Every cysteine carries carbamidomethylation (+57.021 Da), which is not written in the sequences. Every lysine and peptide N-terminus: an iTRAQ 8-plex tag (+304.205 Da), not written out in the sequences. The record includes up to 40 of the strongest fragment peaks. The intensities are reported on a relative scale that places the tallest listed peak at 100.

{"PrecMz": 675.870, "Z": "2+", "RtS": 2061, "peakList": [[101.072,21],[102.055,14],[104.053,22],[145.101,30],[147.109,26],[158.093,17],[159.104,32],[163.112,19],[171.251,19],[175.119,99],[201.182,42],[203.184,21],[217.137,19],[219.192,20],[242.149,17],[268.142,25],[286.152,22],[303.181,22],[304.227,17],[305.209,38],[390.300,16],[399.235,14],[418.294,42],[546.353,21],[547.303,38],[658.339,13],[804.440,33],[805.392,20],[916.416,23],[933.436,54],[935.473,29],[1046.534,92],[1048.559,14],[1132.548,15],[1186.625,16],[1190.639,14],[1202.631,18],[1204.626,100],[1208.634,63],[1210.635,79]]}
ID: LQEEMLQR - very strong
PTMs: only the fixed ones
Molecular formula: C50[13C]7H99N16[15N]O18S
Calculated mass: 1349.7280 Da
Matched intensity: 43%
Protein: Vimentin (VIM, A0A8C2RW95)
Residues: 203-210
Species: Capra hircus
Observed mass: 1349.725 Da
Order not shown by the fragments: none
Fragment ions: 101.072 (immonium Q), 102.055 (immonium E), 104.053 (immonium M), 158.093 (y1-NH3), 175.119 (y1), 286.152 (y2-NH3), 303.181 (y2), 390.300 (a1), 399.235 (y3-NH3), 418.294 (b1), 546.353 (b2), 547.303 (y4), 658.339 (y5-H2O), 804.440 (b4), 805.392 (y6), 916.416 (y7-NH3), 933.436 (y7), 935.473 (b5), 1048.559 (b6)

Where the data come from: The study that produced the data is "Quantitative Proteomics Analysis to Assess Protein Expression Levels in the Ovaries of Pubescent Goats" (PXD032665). Species: Capra hircus. Conditions of this sample: strain: Anhui white goat; material: ovary; itraq mix: prepubertal and pubertal ovaries. The protease here was trypsin. Spectra were acquired on Q Exactive HF.